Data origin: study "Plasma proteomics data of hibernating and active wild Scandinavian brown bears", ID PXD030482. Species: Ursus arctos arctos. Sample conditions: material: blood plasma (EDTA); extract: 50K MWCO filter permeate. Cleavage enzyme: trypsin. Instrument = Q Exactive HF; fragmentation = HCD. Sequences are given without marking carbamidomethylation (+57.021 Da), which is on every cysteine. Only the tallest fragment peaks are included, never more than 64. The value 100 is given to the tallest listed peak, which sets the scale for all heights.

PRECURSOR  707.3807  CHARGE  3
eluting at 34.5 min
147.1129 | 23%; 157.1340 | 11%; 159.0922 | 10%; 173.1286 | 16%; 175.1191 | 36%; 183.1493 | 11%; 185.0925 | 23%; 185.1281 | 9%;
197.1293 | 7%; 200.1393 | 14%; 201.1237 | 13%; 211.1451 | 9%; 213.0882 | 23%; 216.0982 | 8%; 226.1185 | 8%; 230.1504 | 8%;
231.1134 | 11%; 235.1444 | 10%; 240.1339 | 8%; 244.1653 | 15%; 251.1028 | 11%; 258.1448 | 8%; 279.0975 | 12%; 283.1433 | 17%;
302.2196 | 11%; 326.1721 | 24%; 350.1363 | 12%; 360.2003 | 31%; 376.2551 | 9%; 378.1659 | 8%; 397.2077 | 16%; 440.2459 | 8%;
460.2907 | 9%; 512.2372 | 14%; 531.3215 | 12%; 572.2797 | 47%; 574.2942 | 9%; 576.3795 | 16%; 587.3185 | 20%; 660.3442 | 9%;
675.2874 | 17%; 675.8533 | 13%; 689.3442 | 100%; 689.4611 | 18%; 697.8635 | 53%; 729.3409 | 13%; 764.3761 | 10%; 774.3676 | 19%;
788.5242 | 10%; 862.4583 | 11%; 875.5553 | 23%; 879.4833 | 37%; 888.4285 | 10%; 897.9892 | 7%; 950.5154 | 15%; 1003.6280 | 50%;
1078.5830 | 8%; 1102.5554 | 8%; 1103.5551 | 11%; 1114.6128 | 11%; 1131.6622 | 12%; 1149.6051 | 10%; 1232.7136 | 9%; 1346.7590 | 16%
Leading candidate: DPLADYVNTQGASVLSLTKK
Conf.: very strong
Modified residues: none; Calculated monoisotopic mass: 2119.1161 Da; Mass error: +2.0 ppm; Explained intensity: 36%; Neutral mass: 2119.120 Da; Residues the ladder does not order: D1-P2, G11-A12, S16-L17, T18-K19
Fragment matches: 147.1129: y1+, 376.2551: y3+, 576.3795: y5+, 689.4611: y6+, 788.5242: y7+, 875.5553: y8+, 1003.6280: y10+, 1131.6622: y11+, 1232.7136: y12+, 1346.7590: y13+, 862.4583: y16++, 897.9892: y17++, 213.0882: b2+, 326.1721: b3+, 397.2077: b4+, 512.2372: b5+, 675.2874: b6+, 774.3676: b7+, 185.0925: a2+, 216.0982: internal GAS, 240.1339: internal ASV-H2O, 258.1448: internal ASV, 350.1363: internal ADY, 378.1659: internal DYV